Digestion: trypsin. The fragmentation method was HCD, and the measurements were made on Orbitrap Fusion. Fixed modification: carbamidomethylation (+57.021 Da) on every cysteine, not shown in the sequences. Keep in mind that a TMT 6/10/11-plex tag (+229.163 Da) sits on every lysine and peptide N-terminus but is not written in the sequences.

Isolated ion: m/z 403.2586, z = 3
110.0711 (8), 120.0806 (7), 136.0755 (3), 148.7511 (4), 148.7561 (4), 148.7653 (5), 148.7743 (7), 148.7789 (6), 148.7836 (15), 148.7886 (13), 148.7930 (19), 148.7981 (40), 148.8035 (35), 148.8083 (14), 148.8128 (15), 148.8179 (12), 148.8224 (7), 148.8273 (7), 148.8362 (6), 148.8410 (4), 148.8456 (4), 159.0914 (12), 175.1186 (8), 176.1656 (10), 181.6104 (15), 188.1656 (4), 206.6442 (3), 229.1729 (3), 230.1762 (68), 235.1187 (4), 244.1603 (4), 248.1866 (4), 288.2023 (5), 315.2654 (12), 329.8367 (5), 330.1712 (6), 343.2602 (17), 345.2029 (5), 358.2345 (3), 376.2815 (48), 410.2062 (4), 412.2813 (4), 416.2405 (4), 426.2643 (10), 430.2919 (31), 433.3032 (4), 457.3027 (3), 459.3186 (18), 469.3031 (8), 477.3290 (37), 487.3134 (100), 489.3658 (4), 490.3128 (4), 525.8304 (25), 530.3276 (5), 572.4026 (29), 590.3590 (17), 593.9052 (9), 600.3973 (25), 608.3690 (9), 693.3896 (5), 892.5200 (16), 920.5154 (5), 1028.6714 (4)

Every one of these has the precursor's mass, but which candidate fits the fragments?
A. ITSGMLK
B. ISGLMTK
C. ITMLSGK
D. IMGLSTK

B fits best. Matched ions (b and y): 3 for A, 7 for B, 3 for C and 3 for D.

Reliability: 99%
Annotation:
- 315.2654: a1
- 343.2602: b1
- 376.2815: y1
- 412.2813: b2-H2O
- 430.2919: b2
- 459.3186: a3
- 469.3031: b3-H2O
- 477.3290: y2
- 487.3134: b3
- 572.4026: a4
- 590.3590: y3-H2O
- 600.3973: b4
- 608.3690: y3